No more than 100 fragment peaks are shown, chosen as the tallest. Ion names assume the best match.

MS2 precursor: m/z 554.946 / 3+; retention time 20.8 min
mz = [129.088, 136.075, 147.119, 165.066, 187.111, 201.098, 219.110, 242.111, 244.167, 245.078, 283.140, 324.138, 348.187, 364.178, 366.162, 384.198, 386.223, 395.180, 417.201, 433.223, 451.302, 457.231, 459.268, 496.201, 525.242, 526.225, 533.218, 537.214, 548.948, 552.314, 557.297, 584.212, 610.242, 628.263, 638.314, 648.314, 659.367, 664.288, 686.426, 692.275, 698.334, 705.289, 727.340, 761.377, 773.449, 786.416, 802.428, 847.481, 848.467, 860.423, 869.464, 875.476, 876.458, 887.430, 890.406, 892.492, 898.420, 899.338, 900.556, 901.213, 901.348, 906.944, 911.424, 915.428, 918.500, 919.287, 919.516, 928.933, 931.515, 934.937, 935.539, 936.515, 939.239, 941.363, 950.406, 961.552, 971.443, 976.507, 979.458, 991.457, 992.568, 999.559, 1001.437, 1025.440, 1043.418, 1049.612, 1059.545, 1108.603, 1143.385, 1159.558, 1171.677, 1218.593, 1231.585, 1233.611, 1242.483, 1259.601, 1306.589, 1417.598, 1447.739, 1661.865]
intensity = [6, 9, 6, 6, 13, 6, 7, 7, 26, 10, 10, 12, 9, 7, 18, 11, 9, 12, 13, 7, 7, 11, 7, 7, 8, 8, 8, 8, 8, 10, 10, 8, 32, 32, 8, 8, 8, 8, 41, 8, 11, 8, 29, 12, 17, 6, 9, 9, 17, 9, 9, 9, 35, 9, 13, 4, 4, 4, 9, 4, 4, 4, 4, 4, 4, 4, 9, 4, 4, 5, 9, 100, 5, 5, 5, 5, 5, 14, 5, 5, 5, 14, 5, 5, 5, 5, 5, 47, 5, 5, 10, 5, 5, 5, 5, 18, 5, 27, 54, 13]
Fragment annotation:
y1 +K 147.119
y2 +P 244.167
y6 686.426
y7 +S 773.449
y8 +Y 936.515
b2 +ED 245.078
b6 628.263
b7 +V 727.340
b8 +Y 890.406
b12 1306.589
y8-H2O 918.500
y8-NH3 919.516
y11-NH3 1233.611
b6-H2O 610.242
b11-H2O 1159.558
precursor-H2O+++ 548.948
int. PAN 283.140
int. PANT 384.198
int. STVE 417.201
imm Y 136.075
Match: EDPANTVYSTVEIPK
Confidence in the match: confident
PTMs: none
Elemental formula: C73H115N17O27
Calculated monoisotopic mass: 1661.8148 Da
Intensity explained: 34%
Cleavages seen: 8 of 14
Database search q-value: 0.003
Measured neutral mass: 1661.816 Da

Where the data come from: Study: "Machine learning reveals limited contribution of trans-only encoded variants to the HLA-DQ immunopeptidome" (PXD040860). Source organism: Homo sapiens. Sample details: run type: fraction series; strain: IHW09093; material: HLA-homozygous B lymphoblastoid cells; medium: RPMI with 15% fetal bovine serum and sodium pyruvate; extract: HLA-DQ-bound peptides (SPVL3 antibody affinity eluate); fraction: RP-HPLC fraction 21. Enzyme field: none; sample not digested. The data come from TripleTOF 5600.